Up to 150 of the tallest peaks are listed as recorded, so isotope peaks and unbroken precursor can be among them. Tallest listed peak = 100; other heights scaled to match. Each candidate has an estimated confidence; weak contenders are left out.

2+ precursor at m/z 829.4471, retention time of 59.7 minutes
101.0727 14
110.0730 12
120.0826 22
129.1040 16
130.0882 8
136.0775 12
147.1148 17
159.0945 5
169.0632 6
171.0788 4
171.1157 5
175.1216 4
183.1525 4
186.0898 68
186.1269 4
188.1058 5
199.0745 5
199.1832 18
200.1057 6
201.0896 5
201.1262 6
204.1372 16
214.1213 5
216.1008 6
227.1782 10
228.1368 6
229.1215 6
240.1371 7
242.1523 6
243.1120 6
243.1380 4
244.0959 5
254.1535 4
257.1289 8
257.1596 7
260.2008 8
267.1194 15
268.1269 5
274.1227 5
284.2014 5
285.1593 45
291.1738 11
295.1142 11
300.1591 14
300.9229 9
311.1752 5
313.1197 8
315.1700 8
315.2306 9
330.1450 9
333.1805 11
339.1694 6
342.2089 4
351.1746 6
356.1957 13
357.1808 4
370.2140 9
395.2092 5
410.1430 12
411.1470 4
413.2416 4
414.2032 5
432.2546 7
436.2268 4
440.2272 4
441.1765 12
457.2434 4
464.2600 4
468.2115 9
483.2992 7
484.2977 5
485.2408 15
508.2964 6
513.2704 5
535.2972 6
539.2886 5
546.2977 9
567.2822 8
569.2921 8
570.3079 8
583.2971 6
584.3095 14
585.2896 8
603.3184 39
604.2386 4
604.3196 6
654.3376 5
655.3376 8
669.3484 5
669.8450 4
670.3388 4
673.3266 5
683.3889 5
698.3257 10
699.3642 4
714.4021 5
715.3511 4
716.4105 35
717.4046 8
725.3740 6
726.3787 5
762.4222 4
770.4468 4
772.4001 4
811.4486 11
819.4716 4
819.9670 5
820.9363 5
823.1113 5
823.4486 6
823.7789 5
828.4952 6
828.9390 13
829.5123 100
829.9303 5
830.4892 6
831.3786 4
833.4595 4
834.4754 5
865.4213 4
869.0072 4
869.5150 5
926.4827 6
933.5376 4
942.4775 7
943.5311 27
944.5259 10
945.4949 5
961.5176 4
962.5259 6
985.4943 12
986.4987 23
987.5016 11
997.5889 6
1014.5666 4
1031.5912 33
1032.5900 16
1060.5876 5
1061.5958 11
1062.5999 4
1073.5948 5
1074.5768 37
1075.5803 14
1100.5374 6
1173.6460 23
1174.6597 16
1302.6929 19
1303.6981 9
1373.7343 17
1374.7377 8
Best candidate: ANVAEVMNIIGNVEGK [0.99]
Chemical formula: C70H120N20O24S
Error: +17.6 ppm
Matched intensity: 45%
Neutral mass: 1656.880 Da
Order not fixed by the main ion series: A1-N2, N8-I9
Fragment ions:
| m/z | ion |
|---|---|
| 147.1148 | y_1 |
| 204.1372 | y_2 |
| 333.1805 | y_3 |
| 432.2546 | y_4 |
| 546.2977 | y_5 |
| 603.3184 | y_6 |
| 716.4105 | y_7 |
| 943.5311 | y_9 |
| 1074.5768 | y_10 |
| 1173.6460 | y_11 |
| 1302.6929 | y_12 |
| 1373.7343 | y_13 |
| 186.0898 | b_2 |
| 285.1593 | b_3 |
| 356.1957 | b_4 |
| 485.2408 | b_5 |
| 584.3095 | b_6 |
| 715.3511 | b_7 |
| 942.4775 | b_9 |
| 129.1040 | y_1-H2O |
| 130.0882 | y_1-NH3 |
| 186.1269 | y_2-H2O |
| 315.1700 | y_3-H2O |
| 169.0632 | b_2-NH3 |
| 339.1694 | b_4-NH3 |
| 468.2115 | b_5-NH3 |
| 567.2822 | b_6-NH3 |
| 698.3257 | b_7-NH3 |
| 257.1596 | a_3 |
| 457.2434 | a_5 |
| 820.9363 | prec-NH3^2+ |
| 171.1157 | internal-VA |
| 199.1832 | internal-II-CO |
| 201.0896 | internal-AE |
| 201.1262 | internal-EV-CO |
| 214.1213 | internal-NV |
| 227.1782 | internal-II |
| 228.1368 | internal-NI |
| 229.1215 | internal-EV |
| 284.2014 | internal-IIG |
| 300.1591 | internal-VAE |
| 414.2032 | internal-NVAE |
| 604.3196 | y_6 isotope |
| 944.5259 | y_9 isotope |
| 1075.5803 | y_10 isotope |
| 1174.6597 | y_11 isotope |
| 1303.6981 | y_12 isotope |
| 1374.7377 | y_13 isotope |
Likely co-fragmented peptide: M[+15.9949]FDFNPYAAFGMTK, charge 2, m/z 828.38; its peaks: b_2 295.1142, b_3 410.1430, y_4 436.2268, y_5 583.2971, y_6 654.3376, y_7 725.3740, y_9 985.4943

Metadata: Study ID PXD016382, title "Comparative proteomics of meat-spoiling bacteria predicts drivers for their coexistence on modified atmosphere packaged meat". Recorded for this sample: material: bacterial cells; medium: meat simulation medium; time: exponential growth phase. The enzyme used for digestion was trypsin. Tandem mass spectra were obtained on Q Exactive HF-X by means of HCD fragmentation.